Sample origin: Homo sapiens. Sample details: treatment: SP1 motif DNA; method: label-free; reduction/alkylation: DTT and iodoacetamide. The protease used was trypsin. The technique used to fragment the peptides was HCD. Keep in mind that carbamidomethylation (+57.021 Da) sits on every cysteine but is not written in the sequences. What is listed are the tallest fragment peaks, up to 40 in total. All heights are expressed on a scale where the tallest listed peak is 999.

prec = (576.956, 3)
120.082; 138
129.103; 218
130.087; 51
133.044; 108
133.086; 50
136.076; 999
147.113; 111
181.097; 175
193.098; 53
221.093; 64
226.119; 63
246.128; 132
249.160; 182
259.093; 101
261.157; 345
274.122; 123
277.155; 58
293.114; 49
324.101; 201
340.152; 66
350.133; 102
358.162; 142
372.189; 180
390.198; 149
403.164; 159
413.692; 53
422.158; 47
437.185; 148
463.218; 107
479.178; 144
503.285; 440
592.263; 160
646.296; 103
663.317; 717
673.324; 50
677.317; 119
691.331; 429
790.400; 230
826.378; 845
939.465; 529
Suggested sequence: LGYEEVVLYCLENK
Match probability: 0.99
Competing matches: n/a
Intensity explained: 93% | From protein: BCL-6 corepressor (BCOR, Q6W2J9) | Protein positions: 1473-1486 | Stretches of unproven order: L1-E4
Peak labels:
120.082; 138 = unassigned
129.103; 218 = y1-H2O
130.087; 51 = y1-NH3
133.044; 108 = imm C(cam)
133.086; 50 = unassigned
136.076; 999 = imm Y
147.113; 111 = y1
181.097; 175 = unassigned
193.098; 53 = internal GY-CO
221.093; 64 = internal GY
226.119; 63 = unassigned
246.128; 132 = internal CL-CO
249.160; 182 = internal LY-CO
259.093; 101 = internal EE
261.157; 345 = y2
274.122; 123 = internal CL
277.155; 58 = internal LY
293.114; 49 = internal YE
324.101; 201 = internal YC
340.152; 66 = internal EEV-H2O
350.133; 102 = internal GYE
358.162; 142 = internal EEV
372.189; 180 = y3-H2O
390.198; 149 = y3
403.164; 159 = internal CLE
413.692; 53 = y6^2
422.158; 47 = internal YEE
437.185; 148 = internal LYC
463.218; 107 = b4
479.178; 144 = internal GYEE
503.285; 440 = y4
592.263; 160 = b5
646.296; 103 = y5-NH3
663.317; 717 = y5
673.324; 50 = b6-H2O
677.317; 119 = unassigned
691.331; 429 = b6
790.400; 230 = b7
826.378; 845 = y6
939.465; 529 = y7